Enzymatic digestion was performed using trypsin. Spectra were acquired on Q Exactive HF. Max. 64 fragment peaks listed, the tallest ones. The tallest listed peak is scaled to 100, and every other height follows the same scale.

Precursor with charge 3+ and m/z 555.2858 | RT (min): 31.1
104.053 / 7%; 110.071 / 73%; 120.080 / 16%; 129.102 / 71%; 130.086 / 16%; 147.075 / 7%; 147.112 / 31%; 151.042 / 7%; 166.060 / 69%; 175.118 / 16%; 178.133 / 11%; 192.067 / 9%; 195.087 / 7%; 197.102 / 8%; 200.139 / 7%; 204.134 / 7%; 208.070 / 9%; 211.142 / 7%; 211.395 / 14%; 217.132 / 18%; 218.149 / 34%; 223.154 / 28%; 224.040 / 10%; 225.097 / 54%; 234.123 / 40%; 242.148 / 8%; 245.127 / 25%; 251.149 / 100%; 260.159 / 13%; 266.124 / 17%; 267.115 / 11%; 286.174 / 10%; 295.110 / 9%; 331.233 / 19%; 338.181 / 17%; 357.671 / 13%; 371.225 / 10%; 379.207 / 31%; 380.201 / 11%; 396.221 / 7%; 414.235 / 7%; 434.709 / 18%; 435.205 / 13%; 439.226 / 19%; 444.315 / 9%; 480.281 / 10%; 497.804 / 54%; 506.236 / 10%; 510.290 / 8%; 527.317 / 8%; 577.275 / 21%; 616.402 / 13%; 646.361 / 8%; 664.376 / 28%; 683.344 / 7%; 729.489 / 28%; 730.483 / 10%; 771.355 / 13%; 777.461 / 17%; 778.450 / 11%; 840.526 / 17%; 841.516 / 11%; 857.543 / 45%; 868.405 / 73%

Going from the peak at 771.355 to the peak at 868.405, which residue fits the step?
Spacing 97.050 -> proline (P), residue mass 97.053.

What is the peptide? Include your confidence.
1) SHLTPFLPGHAAMER (prob. 99%)

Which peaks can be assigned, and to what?
104.053 is Imm-M; 110.071 is Imm-H; 120.080 is Imm-F; 175.118 is y1; 197.102 is a2; 225.097 is b2; 266.124 is internal GHA; 338.181 is b3; 357.671 is y6^2; 434.709 is y8^2; 435.205 is y3; 439.226 is b4; 506.236 is y4; 577.275 is y5; 683.344 is b6; 771.355 is y7; 868.405 is y8
Likely interfering peptide: IHQLTAILAK/2 at m/z 554.35, with 147.112 is y1; 218.149 is y2; 251.149 is b2; 331.233 is y3; 379.207 is b3; 444.315 is y4; 616.402 is y6; 664.376 is b6; 729.489 is y7; 777.461 is b7; 857.543 is y8